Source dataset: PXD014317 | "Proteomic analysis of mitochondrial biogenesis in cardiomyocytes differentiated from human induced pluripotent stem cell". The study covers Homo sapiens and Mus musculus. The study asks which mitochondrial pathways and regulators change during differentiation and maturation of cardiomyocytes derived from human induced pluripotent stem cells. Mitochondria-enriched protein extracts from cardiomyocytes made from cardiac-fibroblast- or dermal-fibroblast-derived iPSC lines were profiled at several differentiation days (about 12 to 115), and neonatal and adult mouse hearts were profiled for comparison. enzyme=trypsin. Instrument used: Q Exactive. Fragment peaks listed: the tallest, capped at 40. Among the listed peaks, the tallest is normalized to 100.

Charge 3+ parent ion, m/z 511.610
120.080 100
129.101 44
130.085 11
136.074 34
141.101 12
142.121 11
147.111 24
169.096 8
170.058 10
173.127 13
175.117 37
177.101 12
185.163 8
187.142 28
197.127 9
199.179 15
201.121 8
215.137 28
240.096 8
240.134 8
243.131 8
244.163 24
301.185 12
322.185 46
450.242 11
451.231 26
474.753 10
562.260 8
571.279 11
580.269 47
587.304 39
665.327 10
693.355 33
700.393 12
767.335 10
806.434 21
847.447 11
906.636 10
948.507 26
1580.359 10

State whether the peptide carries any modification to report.
The answer is no.

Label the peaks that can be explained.
m/z 120.080: immonium F
m/z 175.117: y1+
m/z 187.142: a2+
m/z 197.127: b2-H2O+
m/z 215.137: b2+
m/z 450.242: y3+
m/z 474.753: y7++
m/z 587.304: y4+
m/z 700.393: y5+
m/z 847.447: y6+
m/z 948.507: y7+

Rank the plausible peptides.
ITQELTFLHFQR (0.99)

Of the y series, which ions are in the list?
y1, y3, y4, y5, y6 and y7.

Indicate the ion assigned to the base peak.
m/z 120.080 is labelled immonium F, which refers to the immonium ion of phenylalanine.